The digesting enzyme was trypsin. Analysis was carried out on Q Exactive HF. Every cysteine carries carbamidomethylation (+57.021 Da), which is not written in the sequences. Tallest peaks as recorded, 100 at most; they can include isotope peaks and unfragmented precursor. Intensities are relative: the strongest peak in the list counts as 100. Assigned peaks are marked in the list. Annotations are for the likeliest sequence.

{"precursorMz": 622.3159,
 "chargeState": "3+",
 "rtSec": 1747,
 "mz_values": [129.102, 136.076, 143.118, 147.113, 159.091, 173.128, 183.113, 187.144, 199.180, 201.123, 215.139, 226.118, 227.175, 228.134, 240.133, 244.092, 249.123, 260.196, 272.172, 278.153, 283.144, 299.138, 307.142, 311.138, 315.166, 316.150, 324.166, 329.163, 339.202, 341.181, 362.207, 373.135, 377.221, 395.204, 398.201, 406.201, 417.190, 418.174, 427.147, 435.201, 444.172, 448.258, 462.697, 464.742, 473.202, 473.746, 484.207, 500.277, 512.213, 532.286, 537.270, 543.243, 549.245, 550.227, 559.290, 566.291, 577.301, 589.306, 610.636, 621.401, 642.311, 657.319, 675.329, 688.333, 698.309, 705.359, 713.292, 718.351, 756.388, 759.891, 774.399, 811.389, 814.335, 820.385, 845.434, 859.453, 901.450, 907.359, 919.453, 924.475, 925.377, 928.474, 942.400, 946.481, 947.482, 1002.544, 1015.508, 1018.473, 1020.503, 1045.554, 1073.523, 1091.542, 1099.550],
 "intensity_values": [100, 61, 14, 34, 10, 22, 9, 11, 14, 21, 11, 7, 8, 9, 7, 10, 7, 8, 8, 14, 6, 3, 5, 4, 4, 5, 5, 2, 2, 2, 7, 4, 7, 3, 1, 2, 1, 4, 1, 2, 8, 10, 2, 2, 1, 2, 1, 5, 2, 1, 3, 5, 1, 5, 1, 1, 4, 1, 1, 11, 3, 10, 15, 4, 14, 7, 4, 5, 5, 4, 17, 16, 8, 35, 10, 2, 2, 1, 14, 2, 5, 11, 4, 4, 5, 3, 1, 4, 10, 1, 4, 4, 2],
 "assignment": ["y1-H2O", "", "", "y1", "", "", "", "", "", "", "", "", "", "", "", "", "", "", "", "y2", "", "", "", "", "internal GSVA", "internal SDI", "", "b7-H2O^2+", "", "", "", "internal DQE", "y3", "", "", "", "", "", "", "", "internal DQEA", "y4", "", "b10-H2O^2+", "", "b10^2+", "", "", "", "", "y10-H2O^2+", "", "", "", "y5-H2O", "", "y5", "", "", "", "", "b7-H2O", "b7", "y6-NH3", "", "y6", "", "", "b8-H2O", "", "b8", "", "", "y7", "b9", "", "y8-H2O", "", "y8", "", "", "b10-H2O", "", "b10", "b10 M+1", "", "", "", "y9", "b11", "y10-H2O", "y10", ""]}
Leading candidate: KSDISGSVATVDQEAVMK
Estimated confidence: secure
Explained intensity: 47%; Bond coverage: 11 of 17; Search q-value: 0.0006; Precursor neutral mass: 1863.926 Da